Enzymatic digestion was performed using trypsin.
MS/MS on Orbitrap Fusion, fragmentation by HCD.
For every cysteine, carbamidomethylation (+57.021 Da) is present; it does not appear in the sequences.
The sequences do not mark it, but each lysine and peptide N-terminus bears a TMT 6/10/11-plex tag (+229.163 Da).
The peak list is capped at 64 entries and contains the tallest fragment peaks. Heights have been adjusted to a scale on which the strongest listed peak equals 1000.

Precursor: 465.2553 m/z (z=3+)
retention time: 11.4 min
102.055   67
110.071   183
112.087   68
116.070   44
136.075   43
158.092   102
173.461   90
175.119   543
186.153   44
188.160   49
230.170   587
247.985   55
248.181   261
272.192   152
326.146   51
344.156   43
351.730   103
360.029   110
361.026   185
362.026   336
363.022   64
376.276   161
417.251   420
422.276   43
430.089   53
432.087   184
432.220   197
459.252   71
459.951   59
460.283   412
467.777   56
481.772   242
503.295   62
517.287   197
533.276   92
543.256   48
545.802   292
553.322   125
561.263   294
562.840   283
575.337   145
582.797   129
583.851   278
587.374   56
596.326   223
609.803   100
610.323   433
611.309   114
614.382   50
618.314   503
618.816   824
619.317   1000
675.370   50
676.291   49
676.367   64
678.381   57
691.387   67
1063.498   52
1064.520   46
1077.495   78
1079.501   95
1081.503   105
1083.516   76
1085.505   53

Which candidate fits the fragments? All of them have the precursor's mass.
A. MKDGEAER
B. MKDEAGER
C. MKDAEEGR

Select B (MKDEAGER). Matched b and y ions: 7 for A, 9 for B and 6 for C.

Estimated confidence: 0.99
Marked peaks: immonium E = 102.055, immonium R-NH3 = 112.087, y1-NH3 = 158.092, y1 = 175.119, tag ion = 230.170, y3-NH3 = 344.156, b3 2+ = 417.251, y4 = 432.220, prec-H2O 3+ = 459.252, b4 2+ = 481.772, b5 2+ = 517.287, y5-H2O = 543.256, b6 2+ = 545.802, y5 = 561.263, b7 2+ = 610.323, y6 = 676.291